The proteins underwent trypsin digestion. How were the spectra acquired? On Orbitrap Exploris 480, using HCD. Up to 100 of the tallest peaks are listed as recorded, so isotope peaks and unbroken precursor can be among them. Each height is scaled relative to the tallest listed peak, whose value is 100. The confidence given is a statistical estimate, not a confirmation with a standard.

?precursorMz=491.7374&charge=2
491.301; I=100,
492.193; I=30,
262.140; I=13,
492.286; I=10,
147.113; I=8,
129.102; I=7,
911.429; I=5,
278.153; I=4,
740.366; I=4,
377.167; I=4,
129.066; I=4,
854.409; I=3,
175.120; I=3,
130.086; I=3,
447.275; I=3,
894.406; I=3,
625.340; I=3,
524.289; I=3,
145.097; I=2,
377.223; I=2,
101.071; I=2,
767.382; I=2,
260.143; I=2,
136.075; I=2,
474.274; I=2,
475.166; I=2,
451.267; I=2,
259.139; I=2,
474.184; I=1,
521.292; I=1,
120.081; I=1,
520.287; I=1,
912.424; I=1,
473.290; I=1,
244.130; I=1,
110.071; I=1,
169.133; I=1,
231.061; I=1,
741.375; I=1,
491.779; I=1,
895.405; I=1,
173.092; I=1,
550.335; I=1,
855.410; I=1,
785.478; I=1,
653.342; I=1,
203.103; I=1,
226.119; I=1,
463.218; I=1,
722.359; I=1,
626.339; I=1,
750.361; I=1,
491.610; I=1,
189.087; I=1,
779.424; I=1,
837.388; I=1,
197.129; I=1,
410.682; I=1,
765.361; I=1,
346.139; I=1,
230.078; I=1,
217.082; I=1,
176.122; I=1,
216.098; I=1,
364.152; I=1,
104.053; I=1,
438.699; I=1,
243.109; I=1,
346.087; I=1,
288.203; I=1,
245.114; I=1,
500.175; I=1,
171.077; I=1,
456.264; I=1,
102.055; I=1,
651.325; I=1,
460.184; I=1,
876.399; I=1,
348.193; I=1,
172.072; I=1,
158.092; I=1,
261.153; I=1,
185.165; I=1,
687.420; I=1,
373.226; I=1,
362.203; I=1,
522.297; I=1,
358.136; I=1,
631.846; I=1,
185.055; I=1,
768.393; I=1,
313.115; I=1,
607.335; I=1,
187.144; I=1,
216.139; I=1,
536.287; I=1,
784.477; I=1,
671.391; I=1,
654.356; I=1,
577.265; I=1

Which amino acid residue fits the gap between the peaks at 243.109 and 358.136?
The residue matching the gap of 115.027 is aspartate (D), residue mass 115.027.

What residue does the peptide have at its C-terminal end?
That is lysine (K).

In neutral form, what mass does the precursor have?
(m/z − 1.00728) × 2 = 981.460 Da.

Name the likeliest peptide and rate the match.
AGNDTFVMK
Match confidence: confident

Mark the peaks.
  101.071 a2
  104.053 M immonium
  120.081 F immonium
  129.066 b2
  129.102 y1-H2O
  130.086 y1-NH3
  147.113 y1
  243.109 b3
  260.143 y2-H2O
  278.153 y2
  346.139 DTF-H2O internal
  348.193 TFV internal
  358.136 b4
  364.152 DTF internal
  377.223 y3
  463.218 DTFV internal
  524.289 y4
  625.340 y5
  626.339 y5 isotope
  722.359 y6-H2O
  740.366 y6
  741.375 y6 isotope
  837.388 y7-NH3
  854.409 y7
  855.410 y7 isotope
  894.406 y8-NH3
  895.405 y8-NH3 isotope
  911.429 y8

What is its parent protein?
Membrane-fusion protein-like protein (Amuc_1060, B2UR01), residues 406 to 414.

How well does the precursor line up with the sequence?
The mass error is +1.3 ppm, as the calculated m/z is 491.7368.

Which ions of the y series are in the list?
y1, y2, y3, y4, y5, y6, y7 and y8.

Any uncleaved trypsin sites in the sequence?
Count: 0.